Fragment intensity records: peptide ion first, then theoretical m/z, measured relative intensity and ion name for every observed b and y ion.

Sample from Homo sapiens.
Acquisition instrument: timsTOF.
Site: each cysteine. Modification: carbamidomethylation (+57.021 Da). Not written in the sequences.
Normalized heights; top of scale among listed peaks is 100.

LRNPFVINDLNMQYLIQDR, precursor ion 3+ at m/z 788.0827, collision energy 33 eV
{290.146, 69} (y_2)
{418.204, 100} (y_3)
{477.780, 88} (b_8^2)
{531.289, 57} (y_4)
{535.293, 59} (b_9^2)
{590.793, 26} (y_9^2)
{591.835, 99} (b_10^2)
{628.357, 37} (b_5)
{644.373, 86} (y_5)
{647.335, 44} (y_10^2)
{648.857, 94} (b_11^2)
{714.377, 76} (b_12^2)
{727.425, 40} (b_6)
{778.406, 27} (b_13^2)
{807.436, 88} (y_6)
{818.412, 79} (y_13^2)
{840.509, 33} (b_7)
{859.938, 60} (b_14^2)
{935.495, 31} (y_7)
{954.552, 30} (b_8)
{1066.535, 46} (y_8)
{1069.579, 53} (b_9)
{1180.578, 14} (y_9)
{1182.663, 37} (b_10)
{1522.732, 35} (y_12)

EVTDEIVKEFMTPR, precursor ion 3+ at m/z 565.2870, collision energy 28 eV
{373.219, 48} (y_3)
{504.260, 24} (y_4)
{504.271, 52} (y_8^2)
{625.334, 63} (y_10^2)
{733.371, 100} (y_12^2)
{782.906, 38} (y_13^2)
{908.466, 24} (y_7)
{1007.534, 17} (y_8)

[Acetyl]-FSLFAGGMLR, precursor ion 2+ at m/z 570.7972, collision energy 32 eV
{277.118, 59} (b_2)
{288.203, 21} (y_2)
{390.202, 100} (b_3)
{476.265, 48} (y_4)
{533.286, 21} (y_5)
{604.324, 19} (y_6)
{722.351, 23} (b_7)
{751.392, 43} (y_7)
{864.476, 36} (y_8)
{951.508, 39} (y_9)

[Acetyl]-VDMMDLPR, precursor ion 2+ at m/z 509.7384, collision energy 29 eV
{272.172, 39} (y_2)
{385.256, 65} (y_3)
{500.283, 15} (y_4)
{519.194, 14} (b_4)
{631.323, 100} (y_5)
{762.364, 29} (y_6)
{877.391, 29} (y_7)

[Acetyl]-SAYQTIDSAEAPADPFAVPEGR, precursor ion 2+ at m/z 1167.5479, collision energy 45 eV
{458.236, 99} (y_4)
{593.257, 100} (b_5)
{628.341, 51} (y_6)
{872.462, 48} (y_8)
{1179.516, 30} (b_11)
{1226.616, 57} (y_12)